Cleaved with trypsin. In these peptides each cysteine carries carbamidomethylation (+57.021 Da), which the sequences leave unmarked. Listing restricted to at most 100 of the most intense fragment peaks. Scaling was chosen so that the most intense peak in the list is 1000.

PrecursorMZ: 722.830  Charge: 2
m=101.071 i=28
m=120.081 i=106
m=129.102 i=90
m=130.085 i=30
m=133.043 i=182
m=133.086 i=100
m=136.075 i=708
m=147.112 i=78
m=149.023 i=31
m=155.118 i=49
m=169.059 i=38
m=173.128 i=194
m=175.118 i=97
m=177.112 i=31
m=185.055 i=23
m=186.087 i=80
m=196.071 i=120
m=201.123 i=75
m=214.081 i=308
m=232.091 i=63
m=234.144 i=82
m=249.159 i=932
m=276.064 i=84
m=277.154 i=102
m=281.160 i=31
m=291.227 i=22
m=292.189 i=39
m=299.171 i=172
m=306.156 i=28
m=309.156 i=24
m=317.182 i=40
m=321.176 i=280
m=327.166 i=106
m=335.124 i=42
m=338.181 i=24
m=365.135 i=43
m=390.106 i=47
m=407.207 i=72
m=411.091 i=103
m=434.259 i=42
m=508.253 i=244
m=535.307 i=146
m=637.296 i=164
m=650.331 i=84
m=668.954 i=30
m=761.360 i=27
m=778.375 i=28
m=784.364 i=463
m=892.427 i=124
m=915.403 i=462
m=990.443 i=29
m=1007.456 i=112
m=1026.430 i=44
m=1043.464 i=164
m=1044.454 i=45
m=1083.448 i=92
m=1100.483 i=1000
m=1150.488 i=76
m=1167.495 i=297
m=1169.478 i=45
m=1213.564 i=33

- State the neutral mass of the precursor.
  Subtract 1.00728 from the m/z and multiply the result by 2: 1443.645 Da.

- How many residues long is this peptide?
  It contains 13 residues.

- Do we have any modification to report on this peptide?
  None to report.

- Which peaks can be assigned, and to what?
  175.118 [y1]; 306.156 [y2]; 407.207 [y3]; 508.253 [y4]; 637.296 [y5]; 784.364 [y6]; 915.403 [y7]; 1043.464 [y8]; 1100.483 [y9]; 1213.564 [y10]; 232.091 [b3]; 1026.430 [y8-NH3]; 1083.448 [y9-NH3]; 214.081 [b3-H2O]; 327.166 [b4-H2O]; 173.128 [int SI-CO]; 186.087 [int GQ]; 201.123 [int SI]; 299.171 [int IGQ]; 101.071 [Q immonium]; 120.081 [F immonium]

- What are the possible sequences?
  GSSIGQMFETTMR (firm, 99%)

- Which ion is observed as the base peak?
  Peak m/z 1100.483 -> y9: the last 9 residues (GQMFETTMR), charge 1+.

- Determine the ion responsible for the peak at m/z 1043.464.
  The peak at m/z 1043.464 comes from y8, that is, the last 8 residues (QMFETTMR), charge 1+.